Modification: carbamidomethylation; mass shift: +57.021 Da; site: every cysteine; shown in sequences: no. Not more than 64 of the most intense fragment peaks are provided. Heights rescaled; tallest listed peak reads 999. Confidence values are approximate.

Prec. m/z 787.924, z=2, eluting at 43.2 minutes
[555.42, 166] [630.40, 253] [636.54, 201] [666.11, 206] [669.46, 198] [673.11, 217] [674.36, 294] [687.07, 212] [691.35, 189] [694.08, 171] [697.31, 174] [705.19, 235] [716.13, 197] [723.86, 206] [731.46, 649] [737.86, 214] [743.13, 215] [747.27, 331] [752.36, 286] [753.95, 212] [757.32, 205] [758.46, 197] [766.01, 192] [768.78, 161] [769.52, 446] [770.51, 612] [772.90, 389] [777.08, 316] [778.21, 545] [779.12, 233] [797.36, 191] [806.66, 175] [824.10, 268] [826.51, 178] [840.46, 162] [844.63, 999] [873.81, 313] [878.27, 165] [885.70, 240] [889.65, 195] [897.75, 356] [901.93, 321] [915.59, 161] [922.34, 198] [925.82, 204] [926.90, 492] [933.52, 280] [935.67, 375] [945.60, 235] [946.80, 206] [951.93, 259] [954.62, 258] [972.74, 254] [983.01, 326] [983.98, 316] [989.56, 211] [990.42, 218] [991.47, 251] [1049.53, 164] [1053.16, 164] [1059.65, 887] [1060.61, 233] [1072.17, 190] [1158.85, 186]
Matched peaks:
| m/z | ion |
|---|---|
| 630.40 | y6+ |
| 731.46 | y7+ |
| 972.74 | y9+ |
| 1059.65 | y10+ |
| 1158.85 | y11+ |
| 636.54 | y12++ |
| 694.08 | y13++ |
| 945.60 | b9+ |
| 555.42 | y5-H2O+ |
| 954.62 | y9-H2O+ |
| 826.51 | b8-H2O+ or y8-H2O+ |
| 844.63 | y8+ or b8+ |
| 1060.61 | y10+ iso1 |
Candidates: {"TSDLVSKLTGMAVPR": "99%"}
PTMs: none; Elemental formula: C67H119N19O22S; Theoretical neutral mass: 1573.8498 Da; Bond coverage: 7 of 14; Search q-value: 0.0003; From protein: 2-isopropylmalate synthase (leuA, P94565); Position in protein: 268-282; Precursor neutral mass: 1573.833 Da; Order taken from the database: T1-S2, K7-L8, G10-R15

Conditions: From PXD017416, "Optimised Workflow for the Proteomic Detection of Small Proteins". Organism of origin: Bacillus subtilis subsp. subtilis str. 168. Conditions of this sample: strain: 168 trp+; material: cells (intracellular proteins); extract: Arg-C digest; method: LTQ Orbitrap Elite, CID. Fragmentation = CID. Fragment tolerance: 0.5 m/z.